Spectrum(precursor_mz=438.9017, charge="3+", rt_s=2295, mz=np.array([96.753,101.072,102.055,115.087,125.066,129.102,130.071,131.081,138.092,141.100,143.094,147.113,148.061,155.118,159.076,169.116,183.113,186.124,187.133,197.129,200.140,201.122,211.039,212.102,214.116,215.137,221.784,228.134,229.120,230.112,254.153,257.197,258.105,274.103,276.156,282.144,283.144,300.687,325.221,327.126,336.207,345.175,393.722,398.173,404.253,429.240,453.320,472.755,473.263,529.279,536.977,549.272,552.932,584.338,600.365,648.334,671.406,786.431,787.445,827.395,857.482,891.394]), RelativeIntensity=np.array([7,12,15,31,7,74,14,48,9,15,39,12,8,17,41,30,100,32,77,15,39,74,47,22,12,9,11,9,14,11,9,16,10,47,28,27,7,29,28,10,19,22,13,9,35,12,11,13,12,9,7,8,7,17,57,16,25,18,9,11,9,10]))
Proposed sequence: EVAASADAPVKKE 99%
Mods: none
Chemical formula: C56H95N15O21
Precursor mass error: +0.4 ppm
Share of listed intensity explained: 37%
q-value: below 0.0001
From protein: DUF4231 domain-containing protein (SPD_1729, A0A0H2ZND7)
Location: 140-152
Species: Streptococcus pneumoniae
Peak identities: 102.055 a1 | 148.061 y1 | 201.122 a2 | 212.102 int AAS-H2O | 229.120 b2 | 230.112 int AAS | 274.103 int SAD | 276.156 y2 | 282.144 b3-H2O | 300.687 y5 2+ | 325.221 int PVK | 336.207 y6 2+ | 393.722 y7 2+ | 404.253 y3 | 429.240 y8 2+ | 453.320 int PVKK | 472.755 y9 2+ | 600.365 y5 | 671.406 y6 | 786.431 y7 | 857.482 y8

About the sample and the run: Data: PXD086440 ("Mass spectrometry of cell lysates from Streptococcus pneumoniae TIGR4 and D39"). Organisms in this study: Streptococcus pneumoniae TIGR4 and Streptococcus pneumoniae D39. The digesting enzyme was trypsin. The measurements were made on Q Exactive HF.